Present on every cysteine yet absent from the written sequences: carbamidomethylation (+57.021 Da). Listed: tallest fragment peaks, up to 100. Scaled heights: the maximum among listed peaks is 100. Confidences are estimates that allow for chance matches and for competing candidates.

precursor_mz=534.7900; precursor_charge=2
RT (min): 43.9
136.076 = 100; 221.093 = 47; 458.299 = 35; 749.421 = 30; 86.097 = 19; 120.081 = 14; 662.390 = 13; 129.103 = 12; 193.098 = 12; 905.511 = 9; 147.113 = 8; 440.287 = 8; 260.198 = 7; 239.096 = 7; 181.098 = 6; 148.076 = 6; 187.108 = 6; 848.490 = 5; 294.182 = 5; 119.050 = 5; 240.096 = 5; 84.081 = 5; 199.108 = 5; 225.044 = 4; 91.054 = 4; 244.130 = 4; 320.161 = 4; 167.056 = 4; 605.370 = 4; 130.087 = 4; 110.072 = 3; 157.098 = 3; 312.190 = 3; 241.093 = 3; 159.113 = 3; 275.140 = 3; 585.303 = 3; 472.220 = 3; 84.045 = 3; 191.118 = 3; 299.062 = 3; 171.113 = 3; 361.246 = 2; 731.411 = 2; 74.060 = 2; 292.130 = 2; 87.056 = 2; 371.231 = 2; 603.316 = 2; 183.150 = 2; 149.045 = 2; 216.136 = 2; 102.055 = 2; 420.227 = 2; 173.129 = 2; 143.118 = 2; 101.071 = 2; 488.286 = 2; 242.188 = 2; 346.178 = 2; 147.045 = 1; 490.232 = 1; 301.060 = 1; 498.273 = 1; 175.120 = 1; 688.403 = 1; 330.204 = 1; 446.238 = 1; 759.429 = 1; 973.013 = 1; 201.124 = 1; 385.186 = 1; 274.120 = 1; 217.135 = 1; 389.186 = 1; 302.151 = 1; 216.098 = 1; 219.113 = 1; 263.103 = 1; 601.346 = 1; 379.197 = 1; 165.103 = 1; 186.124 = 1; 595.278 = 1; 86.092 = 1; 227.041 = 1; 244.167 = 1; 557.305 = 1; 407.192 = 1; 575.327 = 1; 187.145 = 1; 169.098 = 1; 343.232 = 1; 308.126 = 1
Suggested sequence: YGVSGFPTLK
Chance of being right: 0.99
Modified residues: none | Measured neutral mass: 1067.565 Da | Order not shown by the fragments: none
Assigned peaks:
m/z 74.060: imm. T
m/z 84.081: imm. K-17
m/z 86.097: imm. L/I
m/z 120.081: imm. F
m/z 129.103: y(1)-18
m/z 130.087: y(1)-17
m/z 136.076: imm. Y
m/z 147.113: y(1)
m/z 157.098: int GV
m/z 159.113: int VS-28
m/z 169.098: int VS-18
m/z 171.113: int PT-28
m/z 181.098: int PT-18
m/z 187.108: int VS
m/z 193.098: a(2)
m/z 199.108: int PT
m/z 221.093: b(2)
m/z 242.188: y(2)-18
m/z 244.130: int GVS
m/z 260.198: y(2)
m/z 274.120: int SGF-18
m/z 292.130: int SGF
m/z 294.182: y(5)-18^2+
m/z 302.151: b(3)-18
m/z 320.161: b(3)
m/z 343.232: y(3)-18
m/z 346.178: int FPT
m/z 361.246: y(3)
m/z 379.197: a(4)
m/z 389.186: b(4)-18
m/z 407.192: b(4)
m/z 440.287: y(4)-18
m/z 458.299: y(4)
m/z 605.370: y(5)
m/z 662.390: y(6)
m/z 731.411: y(7)-18
m/z 749.421: y(7)
m/z 848.490: y(8)
m/z 905.511: y(9)

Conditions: The study sought Arabidopsis apoplastic proteases that cleave bacterial flagellin at the C-terminus of the flg22 epitope. Proteins secreted into submerged culture medium were separated by native two-dimensional electrophoresis, active gel pieces were found with a fluorescence-quenching substrate and identified by in-gel digestion proteomics. Flagellin digests made with medium from wild-type and subtilase mutant plants were compared, and the leaf apoplast proteome was compared with the submerged culture medium proteome. Sample details: organism: Arabidopsis thaliana; strain: Columbia; material: submerged culture medium; genotype: wild type; medium: B5 liquid medium with 1% sucrose; extract: Lys-C/trypsin digest. Digested with trypsin. MS/MS on Q Exactive, fragmentation by HCD.